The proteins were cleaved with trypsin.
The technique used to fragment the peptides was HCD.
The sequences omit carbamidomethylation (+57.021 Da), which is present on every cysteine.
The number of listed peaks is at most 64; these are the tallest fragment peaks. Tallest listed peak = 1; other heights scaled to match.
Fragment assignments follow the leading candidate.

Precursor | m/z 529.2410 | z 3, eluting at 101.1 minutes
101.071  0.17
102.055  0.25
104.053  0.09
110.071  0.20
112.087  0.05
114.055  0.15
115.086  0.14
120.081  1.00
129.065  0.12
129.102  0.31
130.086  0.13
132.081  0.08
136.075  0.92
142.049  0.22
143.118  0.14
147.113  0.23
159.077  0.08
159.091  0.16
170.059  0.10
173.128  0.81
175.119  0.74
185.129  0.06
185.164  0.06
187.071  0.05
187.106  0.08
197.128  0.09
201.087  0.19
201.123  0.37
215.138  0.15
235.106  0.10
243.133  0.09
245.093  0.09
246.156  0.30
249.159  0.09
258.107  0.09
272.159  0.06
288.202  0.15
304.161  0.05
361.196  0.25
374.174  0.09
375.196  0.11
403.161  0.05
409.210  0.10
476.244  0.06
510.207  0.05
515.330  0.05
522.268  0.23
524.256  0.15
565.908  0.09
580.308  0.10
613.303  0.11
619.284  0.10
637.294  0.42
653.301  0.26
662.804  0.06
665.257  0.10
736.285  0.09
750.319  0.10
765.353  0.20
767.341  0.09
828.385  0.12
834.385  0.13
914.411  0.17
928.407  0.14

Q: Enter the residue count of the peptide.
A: It contains 13 residues.

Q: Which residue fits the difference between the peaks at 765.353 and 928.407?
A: Difference 163.054, in line with tyrosine (Y) (residue mass 163.063).

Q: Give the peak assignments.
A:
175.119  y(1)
246.156  y(2)
375.196  y(3)
522.268  y(4)
637.294  y(5)
765.353  y(6)
928.407  y(7)
201.123  b(2)
272.159  b(3)
619.284  y(5)-H2O
374.174  y(6)-H2O(2+)
173.128  a(2)
185.129  LA internal
201.087  AE internal
258.107  EQ internal
101.071  imm(Q)
102.055  imm(E)
112.087  imm(R-NH3)
120.081  imm(F)
136.075  imm(Y)

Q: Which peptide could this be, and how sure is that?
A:
  SLAEEQYQDFEAR (near certain)

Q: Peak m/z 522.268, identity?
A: The ion at m/z 522.268 is y(4), corresponding to the last 4 residues (FEAR), charge 1+.

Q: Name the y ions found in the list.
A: y1, y2, y3, y4, y5, y6 and y7.

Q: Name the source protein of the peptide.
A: Probable phospholipid-transporting ATPase IIA (ATP9A, O75110), residues 605 to 617.

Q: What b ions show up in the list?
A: b2 and b3.